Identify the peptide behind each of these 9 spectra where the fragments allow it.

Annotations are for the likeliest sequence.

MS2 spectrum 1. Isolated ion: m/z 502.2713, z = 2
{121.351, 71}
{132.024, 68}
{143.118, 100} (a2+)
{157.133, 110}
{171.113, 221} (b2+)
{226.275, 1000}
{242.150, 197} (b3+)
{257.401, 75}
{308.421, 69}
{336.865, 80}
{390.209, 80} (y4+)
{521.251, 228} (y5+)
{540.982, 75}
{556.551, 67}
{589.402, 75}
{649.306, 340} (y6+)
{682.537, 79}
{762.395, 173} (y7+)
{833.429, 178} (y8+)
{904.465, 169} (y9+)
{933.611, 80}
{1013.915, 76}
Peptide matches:
1. VAAIQMTGGR (confidence 99%)
Modified residues: none
Intensity explained: 47%
Backbone bonds with an ion: 6 of 9
Observed mass: 1002.528 Da
Stretches of unproven order: T7-R10

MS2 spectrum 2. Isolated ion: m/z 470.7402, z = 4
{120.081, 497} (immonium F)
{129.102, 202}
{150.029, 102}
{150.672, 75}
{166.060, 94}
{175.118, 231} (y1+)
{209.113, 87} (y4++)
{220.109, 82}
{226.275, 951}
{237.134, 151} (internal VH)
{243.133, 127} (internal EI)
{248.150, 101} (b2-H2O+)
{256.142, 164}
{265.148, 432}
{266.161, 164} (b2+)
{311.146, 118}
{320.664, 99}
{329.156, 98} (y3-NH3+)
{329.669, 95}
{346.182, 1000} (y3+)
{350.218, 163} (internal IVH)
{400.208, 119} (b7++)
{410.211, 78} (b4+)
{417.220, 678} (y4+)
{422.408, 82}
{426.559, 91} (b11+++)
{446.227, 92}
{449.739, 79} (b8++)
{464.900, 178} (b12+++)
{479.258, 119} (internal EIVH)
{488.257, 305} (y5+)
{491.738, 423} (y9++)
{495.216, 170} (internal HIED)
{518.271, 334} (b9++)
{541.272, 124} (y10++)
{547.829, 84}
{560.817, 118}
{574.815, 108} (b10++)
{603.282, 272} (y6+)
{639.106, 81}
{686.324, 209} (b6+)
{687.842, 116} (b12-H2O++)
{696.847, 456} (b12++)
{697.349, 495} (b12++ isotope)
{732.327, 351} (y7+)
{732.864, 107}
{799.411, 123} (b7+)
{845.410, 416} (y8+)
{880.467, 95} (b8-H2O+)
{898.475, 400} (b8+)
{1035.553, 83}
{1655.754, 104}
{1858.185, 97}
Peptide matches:
1. HKGSFEIVHIEDAAGNR (confidence 99%)
Modified residues: none
Intensity explained: 72%
Backbone bonds with an ion: 12 of 16
Source protein: 40S ribosomal protein S4 (CHLRE_06g308250v5, A8IMP6)
Observed mass: 1878.932 Da
Stretches of unproven order: H1-K2, G3-S4, F5-E6, G15-N16

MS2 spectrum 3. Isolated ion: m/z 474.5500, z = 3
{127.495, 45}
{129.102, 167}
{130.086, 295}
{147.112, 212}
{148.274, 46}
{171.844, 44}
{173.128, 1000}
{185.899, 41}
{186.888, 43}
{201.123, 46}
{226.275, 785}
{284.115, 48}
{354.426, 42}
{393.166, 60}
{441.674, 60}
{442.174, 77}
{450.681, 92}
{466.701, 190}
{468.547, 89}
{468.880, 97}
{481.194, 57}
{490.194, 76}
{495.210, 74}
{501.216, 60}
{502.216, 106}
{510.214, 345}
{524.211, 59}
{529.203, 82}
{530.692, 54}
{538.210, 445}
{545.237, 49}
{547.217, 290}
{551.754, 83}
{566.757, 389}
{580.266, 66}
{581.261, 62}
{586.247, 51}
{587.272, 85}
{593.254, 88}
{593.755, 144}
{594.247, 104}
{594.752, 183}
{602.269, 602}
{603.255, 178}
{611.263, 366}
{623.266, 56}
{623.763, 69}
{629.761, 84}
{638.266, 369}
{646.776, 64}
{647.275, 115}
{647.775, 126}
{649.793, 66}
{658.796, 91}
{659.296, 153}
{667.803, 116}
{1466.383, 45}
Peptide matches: unknown
Observed mass: 1420.628 Da

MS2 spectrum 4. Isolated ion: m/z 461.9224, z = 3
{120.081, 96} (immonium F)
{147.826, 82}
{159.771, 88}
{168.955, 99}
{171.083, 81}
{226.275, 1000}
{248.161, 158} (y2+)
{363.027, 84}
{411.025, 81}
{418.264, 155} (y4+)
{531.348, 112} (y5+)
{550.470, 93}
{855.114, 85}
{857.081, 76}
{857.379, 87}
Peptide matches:
1. AKDFYEVLGITK (confidence 90%)
Modified residues: none
Intensity explained: 22%
Backbone bonds with an ion: 3 of 11
Source protein: J domain-containing protein (CHLRE_09g416100v5, A0A2K3DFZ9)
Observed mass: 1382.745 Da
Stretches of unproven order: A1-V7, G9-I10, T11-K12

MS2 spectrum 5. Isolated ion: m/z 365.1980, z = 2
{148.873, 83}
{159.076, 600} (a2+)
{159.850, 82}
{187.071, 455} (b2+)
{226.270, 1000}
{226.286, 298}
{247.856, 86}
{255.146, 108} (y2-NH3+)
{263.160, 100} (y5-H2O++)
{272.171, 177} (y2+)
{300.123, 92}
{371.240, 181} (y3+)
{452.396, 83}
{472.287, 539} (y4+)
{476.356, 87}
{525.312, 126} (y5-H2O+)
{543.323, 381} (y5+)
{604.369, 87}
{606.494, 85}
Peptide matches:
1. DAATVPR (confidence 90%)
Modified residues: none
Intensity explained: 57%
Backbone bonds with an ion: 4 of 6
Observed mass: 728.381 Da
Stretches of unproven order: D1-A2, P6-R7

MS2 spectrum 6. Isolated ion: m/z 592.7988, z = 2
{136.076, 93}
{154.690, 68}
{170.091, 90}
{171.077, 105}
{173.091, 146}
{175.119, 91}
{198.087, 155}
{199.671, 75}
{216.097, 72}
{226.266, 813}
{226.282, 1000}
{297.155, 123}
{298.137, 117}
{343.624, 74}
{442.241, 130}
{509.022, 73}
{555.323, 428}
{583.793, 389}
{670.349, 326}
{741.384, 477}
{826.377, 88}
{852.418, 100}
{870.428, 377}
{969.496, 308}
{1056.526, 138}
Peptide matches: not identified
Observed mass: 1183.583 Da

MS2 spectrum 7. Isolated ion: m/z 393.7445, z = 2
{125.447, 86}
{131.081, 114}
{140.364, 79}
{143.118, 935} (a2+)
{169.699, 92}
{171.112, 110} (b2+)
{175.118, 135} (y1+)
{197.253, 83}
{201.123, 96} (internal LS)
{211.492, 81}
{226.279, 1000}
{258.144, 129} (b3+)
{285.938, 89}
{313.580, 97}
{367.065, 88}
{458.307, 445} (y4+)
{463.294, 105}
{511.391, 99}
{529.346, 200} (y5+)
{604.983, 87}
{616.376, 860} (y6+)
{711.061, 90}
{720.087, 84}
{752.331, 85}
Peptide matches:
1. GLSAGLLR (confidence 80%)
Observed mass: 785.474 Da

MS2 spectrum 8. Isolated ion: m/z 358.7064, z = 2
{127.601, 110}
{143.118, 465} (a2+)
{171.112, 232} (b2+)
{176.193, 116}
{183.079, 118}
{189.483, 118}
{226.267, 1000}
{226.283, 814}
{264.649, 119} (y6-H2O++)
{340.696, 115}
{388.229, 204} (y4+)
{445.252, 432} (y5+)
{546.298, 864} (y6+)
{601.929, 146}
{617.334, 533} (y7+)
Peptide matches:
1. VATGGGVR (confidence 95%)
Modified residues: none
Intensity explained: 53%
Backbone bonds with an ion: 4 of 7
Observed mass: 715.398 Da
Stretches of unproven order: G5-R8

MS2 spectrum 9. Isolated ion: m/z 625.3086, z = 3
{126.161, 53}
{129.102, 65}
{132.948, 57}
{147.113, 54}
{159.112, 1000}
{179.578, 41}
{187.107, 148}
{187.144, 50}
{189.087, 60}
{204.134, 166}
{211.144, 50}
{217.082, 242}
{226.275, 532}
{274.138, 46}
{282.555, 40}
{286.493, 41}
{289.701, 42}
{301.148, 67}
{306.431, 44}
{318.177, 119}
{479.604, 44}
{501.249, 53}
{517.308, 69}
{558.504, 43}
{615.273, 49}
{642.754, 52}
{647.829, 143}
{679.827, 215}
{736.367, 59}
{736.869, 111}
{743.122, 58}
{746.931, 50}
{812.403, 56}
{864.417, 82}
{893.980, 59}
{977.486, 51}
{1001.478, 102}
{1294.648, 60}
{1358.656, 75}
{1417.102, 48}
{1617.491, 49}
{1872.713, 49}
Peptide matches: unknown
Observed mass: 1872.904 Da

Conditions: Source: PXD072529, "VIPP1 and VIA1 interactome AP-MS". The study's record names Synechocystis sp. PCC 6803 and Chlamydomonas reinhardtii. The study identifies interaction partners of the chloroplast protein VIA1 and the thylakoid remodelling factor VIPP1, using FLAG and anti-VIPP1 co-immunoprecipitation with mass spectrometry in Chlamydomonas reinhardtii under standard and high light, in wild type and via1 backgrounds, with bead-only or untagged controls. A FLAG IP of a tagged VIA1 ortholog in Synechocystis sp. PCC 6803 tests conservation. Experimental condition: extract: co-immunoprecipitation eluate, in-gel trypsin digest. The protease used was trypsin. The technique used to fragment the peptides was HCD.